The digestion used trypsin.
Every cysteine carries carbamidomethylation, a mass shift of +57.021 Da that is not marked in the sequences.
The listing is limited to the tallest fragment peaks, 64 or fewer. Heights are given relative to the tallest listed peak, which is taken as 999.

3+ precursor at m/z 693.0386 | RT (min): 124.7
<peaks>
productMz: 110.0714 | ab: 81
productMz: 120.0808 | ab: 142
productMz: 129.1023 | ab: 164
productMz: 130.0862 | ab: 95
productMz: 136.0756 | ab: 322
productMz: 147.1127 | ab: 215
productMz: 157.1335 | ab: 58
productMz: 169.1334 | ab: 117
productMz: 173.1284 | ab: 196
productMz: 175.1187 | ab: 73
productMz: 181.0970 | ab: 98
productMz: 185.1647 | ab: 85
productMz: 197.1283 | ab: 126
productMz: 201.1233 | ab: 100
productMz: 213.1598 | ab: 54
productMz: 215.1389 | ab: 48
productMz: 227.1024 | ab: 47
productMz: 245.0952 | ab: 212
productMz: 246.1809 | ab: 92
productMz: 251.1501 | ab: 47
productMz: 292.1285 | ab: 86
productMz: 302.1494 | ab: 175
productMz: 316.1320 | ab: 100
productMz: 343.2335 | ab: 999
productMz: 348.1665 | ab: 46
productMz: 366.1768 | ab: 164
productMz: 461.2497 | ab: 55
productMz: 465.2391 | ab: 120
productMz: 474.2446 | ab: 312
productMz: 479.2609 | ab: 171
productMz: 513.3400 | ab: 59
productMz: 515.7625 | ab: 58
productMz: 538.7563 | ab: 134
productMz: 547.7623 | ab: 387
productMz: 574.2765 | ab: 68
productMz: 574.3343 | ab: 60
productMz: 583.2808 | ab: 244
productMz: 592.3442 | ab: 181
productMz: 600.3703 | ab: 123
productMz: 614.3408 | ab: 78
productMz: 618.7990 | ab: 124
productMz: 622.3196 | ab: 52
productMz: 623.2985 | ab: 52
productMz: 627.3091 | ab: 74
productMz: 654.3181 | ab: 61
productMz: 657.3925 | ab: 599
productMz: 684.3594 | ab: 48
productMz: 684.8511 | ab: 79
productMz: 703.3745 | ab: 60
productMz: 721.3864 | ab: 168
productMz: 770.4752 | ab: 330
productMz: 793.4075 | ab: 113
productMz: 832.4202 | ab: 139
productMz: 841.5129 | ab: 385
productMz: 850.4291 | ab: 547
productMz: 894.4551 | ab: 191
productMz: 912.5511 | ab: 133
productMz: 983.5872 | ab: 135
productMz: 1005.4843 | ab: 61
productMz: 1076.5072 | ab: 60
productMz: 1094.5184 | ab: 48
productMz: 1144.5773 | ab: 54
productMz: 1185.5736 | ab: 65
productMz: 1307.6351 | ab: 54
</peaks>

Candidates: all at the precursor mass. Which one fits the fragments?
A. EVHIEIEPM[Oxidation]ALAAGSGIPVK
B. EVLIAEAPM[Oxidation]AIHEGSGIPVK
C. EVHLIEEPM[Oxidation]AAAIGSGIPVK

EVHLIEEPM[Oxidation]AAAIGSGIPVK, candidate C.

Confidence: 0.99
Matched peaks: 110.0714 is immonium H; 129.1023 is y1-H2O; 130.0862 is y1-NH3; 147.1127 is y1; 169.1334 is int. PV-CO; 197.1283 is int. PV; 201.1233 is a2; 227.1024 is int. EP; 245.0952 is int. PM[Oxidation]; 246.1809 is y2; 251.1501 is int. HL; 316.1320 is int. PM[Oxidation]A; 343.2335 is y3; 348.1665 is b3-H2O; 366.1768 is b3; 461.2497 is b4-H2O; 465.2391 is b8-H2O++; 474.2446 is b8++; 479.2609 is b4; 513.3400 is y5; 538.7563 is b9-H2O++; 547.7623 is b9++; 574.2765 is b10-H2O++; 574.3343 is b5-H2O; 583.2808 is b10++; 592.3442 is b5; 600.3703 is y6; 614.3408 is y13++; 618.7990 is b11++; 654.3181 is b12++; 657.3925 is y7; 703.3745 is b6-H2O; 721.3864 is b6; 770.4752 is y8; 832.4202 is b7-H2O; 841.5129 is y9; 850.4291 is b7; 912.5511 is y10; 983.5872 is y11; 1076.5072 is b9-H2O; 1094.5184 is b9; 1307.6351 is b12